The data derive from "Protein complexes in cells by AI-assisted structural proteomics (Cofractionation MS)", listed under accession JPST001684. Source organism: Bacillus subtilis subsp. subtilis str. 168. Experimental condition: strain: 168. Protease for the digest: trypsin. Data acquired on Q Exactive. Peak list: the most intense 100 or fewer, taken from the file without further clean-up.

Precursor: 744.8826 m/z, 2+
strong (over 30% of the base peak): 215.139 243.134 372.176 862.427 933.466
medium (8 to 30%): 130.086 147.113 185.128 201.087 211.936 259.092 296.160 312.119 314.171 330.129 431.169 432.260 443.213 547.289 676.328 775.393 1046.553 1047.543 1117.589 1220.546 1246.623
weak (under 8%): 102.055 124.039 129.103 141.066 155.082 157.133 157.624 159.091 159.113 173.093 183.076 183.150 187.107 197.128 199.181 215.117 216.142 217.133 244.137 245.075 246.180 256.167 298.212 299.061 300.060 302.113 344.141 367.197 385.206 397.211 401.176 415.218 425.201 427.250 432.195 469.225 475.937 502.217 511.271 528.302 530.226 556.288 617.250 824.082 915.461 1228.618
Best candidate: LEEALASVEDWVK
Certainty: firm, 99%
Could also be: none
PTMs: none
Formula: C67H105N15O23
Monoisotopic mass: 1487.7508 Da
Precursor mass error: -0.1 ppm
Explained intensity: 85%
Bond coverage: 11 of 12
Residues the ladder does not order: L1-E2
Assigned peaks: 102.06 -> imm(E); 129.10 -> y1-18; 130.09 -> y1-17; 147.11 -> y1; 157.13 -> int. AL-28; 159.09 -> imm(W); 159.11 -> int. SV-28; 173.09 -> int. EA-28; 183.08 -> int. EA-18; 185.13 -> int. AL; 187.11 -> int. SV; 201.09 -> int. EA; 215.14 -> a2; 216.14 -> a2 iso1; 243.13 -> b2; 244.14 -> b2 iso1; 245.08 -> int. ED; 246.18 -> y2; 256.17 -> int. ALA; 259.09 -> int. EE; 296.16 -> int. EAL-18; 302.11 -> int. DW; 312.12 -> int. EEA-18; 314.17 -> int. EAL; 330.13 -> int. EEA; 372.18 -> b3; 385.21 -> int. EALA; 415.22 -> a4; 425.20 -> b4-18; 432.26 -> y3; 443.21 -> b4; 530.23 -> int. VEDW; 547.29 -> y4; 676.33 -> y5; 775.39 -> y6; 862.43 -> y7; 915.46 -> y8-18; 933.47 -> y8; 1046.55 -> y9; 1117.59 -> y10; 1228.62 -> y11-18; 1246.62 -> y11